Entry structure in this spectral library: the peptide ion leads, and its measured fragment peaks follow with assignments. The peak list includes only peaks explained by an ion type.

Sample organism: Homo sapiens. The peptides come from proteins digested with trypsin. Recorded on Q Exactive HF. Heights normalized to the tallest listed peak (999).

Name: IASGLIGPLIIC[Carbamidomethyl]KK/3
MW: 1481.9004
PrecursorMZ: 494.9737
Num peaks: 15
129.102 295 y1-H2O
130.086 212 y1-NH3
147.113 231 y1
157.134 464 a2
185.129 264 b2
258.143 503 internal SGL
301.187 126 a4
329.182 127 b4
435.239 205 y3
464.783 120 y8²⁺
548.322 236 y4
661.405 230 y5
871.541 368 y7
928.565 999 y8
1041.639 120 y9
How sure: almost certain, 99%

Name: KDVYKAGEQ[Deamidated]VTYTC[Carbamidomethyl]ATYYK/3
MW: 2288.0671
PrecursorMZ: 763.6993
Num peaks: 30
187.072 80 internal GE
200.138 82 internal KA
201.122 164 internal VT
226.118 109 b2-H2O
227.102 55 b2-NH3
237.124 233 y3²⁺
244.130 206 b2
265.118 199 internal TY
292.165 105 y2-H2O
310.175 375 y2
316.116 70 internal GEQ[Deamidated]
326.170 69 b3-NH3
343.196 201 b3
387.150 58 internal AGEQ[Deamidated]
473.241 196 y3
506.259 257 b4
510.756 67 b9²⁺
560.289 65 b10²⁺
574.284 228 y4
645.323 294 y5
805.358 563 y6
906.402 999 y7
1020.499 216 b9
1023.476 72 y17²⁺
1051.437 73 y8-H2O
1069.469 818 y8
1072.494 86 y18-NH3²⁺
1119.558 226 b10
1170.512 999 y9
1269.576 102 y10
How sure: highly likely, 90%

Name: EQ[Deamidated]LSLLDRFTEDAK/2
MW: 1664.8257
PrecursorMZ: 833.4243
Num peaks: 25
120.081 595 immonium F
129.102 806 y1-H2O
130.086 318 y1-NH3
147.112 662 y1
200.140 115 y2-H2O
201.122 417 y2-NH3
218.150 999 y2
231.096 99 a2
241.081 107 b2-H2O
259.092 540 b2
333.175 319 y3
441.195 270 b4-H2O
692.318 67 y6-H2O
704.375 223 y12²⁺
824.416 480 precursor-H2O²⁺
866.436 291 y7
981.473 297 y8
1077.509 231 y9-NH3
1094.537 348 y9
1204.613 84 b10
1294.657 382 y11
1333.652 192 b11
1407.741 171 y12
1448.688 924 b12
1519.720 233 b13
How sure: almost certain, 98%

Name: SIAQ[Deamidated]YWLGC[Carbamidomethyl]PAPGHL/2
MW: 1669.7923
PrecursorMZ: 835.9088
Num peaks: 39
133.043 70 immonium C(cam)
136.076 168 immonium Y
159.091 159 immonium W
173.128 389 a2
201.088 158 internal AQ[Deamidated]
201.123 318 b2
251.150 20 y2-H2O
254.150 59 b3-H2O
269.161 180 y2
272.159 184 b3
292.139 111 internal PGH
322.157 23 internal YW-CO
326.182 54 y3
350.148 92 internal YW
363.179 44 internal APGH
364.149 139 internal AQ[Deamidated]Y
373.207 20 a4
383.192 110 b4-H2O
401.203 130 b4
405.224 73 y4-H2O
423.234 999 y4
460.230 64 internal PAPGH
494.268 92 y5
536.270 49 a5
546.255 133 b5-H2O
550.231 55 internal AQ[Deamidated]YW
564.269 48 b5
591.325 470 y6
732.339 62 b6-H2O
750.339 55 b6
751.351 122 y7
808.376 542 y8
863.427 46 b7
902.431 56 b8-H2O
921.462 353 y9
1107.539 339 y10
1270.602 161 y11
1399.658 58 y12
1470.664 81 y13
How sure: almost certain, 99%